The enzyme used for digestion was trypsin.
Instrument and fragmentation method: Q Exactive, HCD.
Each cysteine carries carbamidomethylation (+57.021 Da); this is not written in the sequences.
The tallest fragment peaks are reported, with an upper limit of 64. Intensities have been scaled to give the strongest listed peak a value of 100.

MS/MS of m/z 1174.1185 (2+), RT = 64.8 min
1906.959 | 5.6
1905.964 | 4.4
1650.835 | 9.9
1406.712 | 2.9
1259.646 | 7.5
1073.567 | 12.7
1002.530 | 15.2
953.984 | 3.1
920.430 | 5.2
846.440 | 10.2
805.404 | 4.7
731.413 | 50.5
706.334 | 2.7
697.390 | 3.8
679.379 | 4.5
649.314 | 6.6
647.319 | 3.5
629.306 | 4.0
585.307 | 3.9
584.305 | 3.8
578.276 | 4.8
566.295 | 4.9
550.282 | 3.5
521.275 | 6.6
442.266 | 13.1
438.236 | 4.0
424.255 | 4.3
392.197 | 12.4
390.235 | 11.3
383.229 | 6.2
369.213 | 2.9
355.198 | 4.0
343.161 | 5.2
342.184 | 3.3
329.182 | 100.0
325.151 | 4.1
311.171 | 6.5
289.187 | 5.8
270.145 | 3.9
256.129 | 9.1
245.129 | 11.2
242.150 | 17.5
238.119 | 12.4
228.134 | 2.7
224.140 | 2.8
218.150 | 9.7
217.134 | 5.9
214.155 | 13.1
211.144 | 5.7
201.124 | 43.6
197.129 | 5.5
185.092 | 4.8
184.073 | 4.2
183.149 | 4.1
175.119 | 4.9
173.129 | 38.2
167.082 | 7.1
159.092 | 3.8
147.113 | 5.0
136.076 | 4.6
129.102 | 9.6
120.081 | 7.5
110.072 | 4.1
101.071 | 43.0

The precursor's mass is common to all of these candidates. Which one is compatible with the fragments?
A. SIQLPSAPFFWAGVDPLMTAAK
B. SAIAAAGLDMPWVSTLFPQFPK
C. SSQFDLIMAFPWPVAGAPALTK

Best fit: A
Counting the matched b and y ions gives 17 for A, 1 for B and 1 for C.

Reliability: very strong
Interpreted peaks:
m/z 147.113: y1
m/z 218.150: y2
m/z 289.187: y3
m/z 390.235: y4
m/z 521.275: y5
m/z 731.413: y7
m/z 846.440: y8
m/z 1002.530: y10
m/z 1073.567: y11
m/z 1259.646: y12
m/z 1406.712: y13
m/z 1650.835: y15
m/z 1905.964: y18
m/z 201.124: b2
m/z 329.182: b3
m/z 442.266: b4
m/z 697.390: b7
m/z 129.102: y1-H2O
m/z 311.171: b3-H2O
m/z 424.255: b4-H2O
m/z 679.379: b7-H2O
m/z 173.129: a2
m/z 167.082: int(PS-H2O)
m/z 183.149: int(LP-CO)
m/z 185.092: int(PS)
m/z 211.144: int(LP)
m/z 214.155: int(IQ-CO)
m/z 217.134: int(PF-CO)
m/z 228.134: int(AGV)
m/z 238.119: int(PSA-H2O)
m/z 242.150: int(IQ)
m/z 245.129: int(PF)
m/z 256.129: int(PSA)
m/z 342.184: int(PLM)
m/z 343.161: int(AGVD)
m/z 369.213: int(LPSA)
m/z 392.197: int(PFF)
m/z 578.276: int(PFFW)
m/z 585.307: int(PLMTAA)
m/z 647.319: int(PSAPFF)
m/z 649.314: int(PFFWA)
m/z 706.334: int(PFFWAG)
m/z 101.071: Imm-Q
m/z 120.081: Imm-F
m/z 159.092: Imm-W
m/z 1906.959: y18 M+1